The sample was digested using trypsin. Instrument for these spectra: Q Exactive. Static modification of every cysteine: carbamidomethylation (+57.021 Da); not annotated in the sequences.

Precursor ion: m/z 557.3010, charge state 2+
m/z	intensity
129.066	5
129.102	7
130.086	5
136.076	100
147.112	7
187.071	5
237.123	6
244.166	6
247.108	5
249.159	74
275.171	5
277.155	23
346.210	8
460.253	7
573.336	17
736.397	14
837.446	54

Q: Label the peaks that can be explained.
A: 147.112 [y_1+ +K]; 275.171 [y_2+ +Q]; 346.210 [y_3+ +A]; 460.253 [y_4+ +N]; 573.336 [y_5+ +L]; 736.397 [y_6+ +Y]; 837.446 [y_7+ +T]; 277.155 [b_2+ +YL]; 129.102 [y_1-H2O+]; 130.086 [y_1-NH3+]; 249.159 [a_2+]; 136.076 [Y immonium]

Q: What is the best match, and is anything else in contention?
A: YLTYLNAQK
Reliability: almost certain
Alternative assignments: none found

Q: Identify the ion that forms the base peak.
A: m/z 136.076, ion Y immonium, the immonium ion of tyrosine.

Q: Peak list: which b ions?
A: b2.

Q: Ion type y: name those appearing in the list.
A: y1, y2, y3, y4, y5, y6 and y7.

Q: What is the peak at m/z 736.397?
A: You are looking at y_6+ at m/z 736.397, which corresponds to the last 6 residues (YLNAQK), charge 1+.